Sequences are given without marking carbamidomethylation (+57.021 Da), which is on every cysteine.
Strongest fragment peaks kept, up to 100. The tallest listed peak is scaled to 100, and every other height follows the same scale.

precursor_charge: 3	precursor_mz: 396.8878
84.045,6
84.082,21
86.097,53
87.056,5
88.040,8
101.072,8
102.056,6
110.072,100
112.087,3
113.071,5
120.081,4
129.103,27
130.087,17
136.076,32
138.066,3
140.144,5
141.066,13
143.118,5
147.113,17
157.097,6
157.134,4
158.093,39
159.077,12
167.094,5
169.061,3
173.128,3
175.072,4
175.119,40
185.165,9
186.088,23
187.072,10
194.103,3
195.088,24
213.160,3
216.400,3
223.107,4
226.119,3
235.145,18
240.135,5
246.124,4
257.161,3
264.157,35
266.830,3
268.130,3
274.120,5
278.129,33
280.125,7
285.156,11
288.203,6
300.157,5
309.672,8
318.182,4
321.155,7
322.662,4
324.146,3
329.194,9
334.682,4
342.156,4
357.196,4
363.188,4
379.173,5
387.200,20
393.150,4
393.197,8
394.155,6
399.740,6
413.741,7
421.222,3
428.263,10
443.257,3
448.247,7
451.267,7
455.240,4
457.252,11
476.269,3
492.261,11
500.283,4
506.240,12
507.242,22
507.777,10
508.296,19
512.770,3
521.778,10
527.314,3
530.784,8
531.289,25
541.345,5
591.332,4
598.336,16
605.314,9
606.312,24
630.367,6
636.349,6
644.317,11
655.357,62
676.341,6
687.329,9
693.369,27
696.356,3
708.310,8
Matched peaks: 147.113 -> y1, 363.188 -> y3, 476.269 -> y4, 527.314 -> b4, 264.157 -> b4++, 357.196 -> b5++, 413.741 -> b6++, 457.252 -> b7++, 521.778 -> b8++, 129.103 -> y1-H2O, 130.087 -> y1-NH3, 507.777 -> y8-H2O++, 696.356 -> b5-NH3, 448.247 -> b7-H2O++, 512.770 -> b8-H2O++, 84.045 -> immonium E-H2O, 84.082 -> immonium K-NH3, 86.097 -> immonium L/I, 88.040 -> immonium D, 102.056 -> immonium E, 112.087 -> immonium R-NH3
Suggested sequence: RRVDWLSEK
Confidence: high
PTMs: none
Calculated mass: 1187.6411 Da
Share of listed intensity explained: 22%
Bond coverage: 5 of 8
Protein's organism: Ectocarpus siliculosus
Likely also present: VGQGYLR (2+), giving 157.097 -> b2, 175.119 -> y1, 285.156 -> b3, 288.203 -> y2, 451.267 -> y3, 636.349 -> y5, 693.369 -> y6

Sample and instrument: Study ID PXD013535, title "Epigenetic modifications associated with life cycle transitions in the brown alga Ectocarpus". Taxonomy: Ectocarpus siliculosus. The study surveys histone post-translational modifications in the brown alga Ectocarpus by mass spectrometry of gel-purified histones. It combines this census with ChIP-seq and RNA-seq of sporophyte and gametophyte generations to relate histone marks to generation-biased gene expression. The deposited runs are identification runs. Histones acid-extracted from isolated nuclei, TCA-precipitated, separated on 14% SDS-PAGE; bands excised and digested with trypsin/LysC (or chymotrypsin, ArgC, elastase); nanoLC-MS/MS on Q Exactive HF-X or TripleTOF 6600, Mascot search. Sample details: strain: Ec32; material: histones from isolated nuclei; extract: acid-extracted histones, SDS-PAGE gel band, protease digest. Digestion of the proteins employed trypsin. Setup: Q Exactive HF-X, HCD.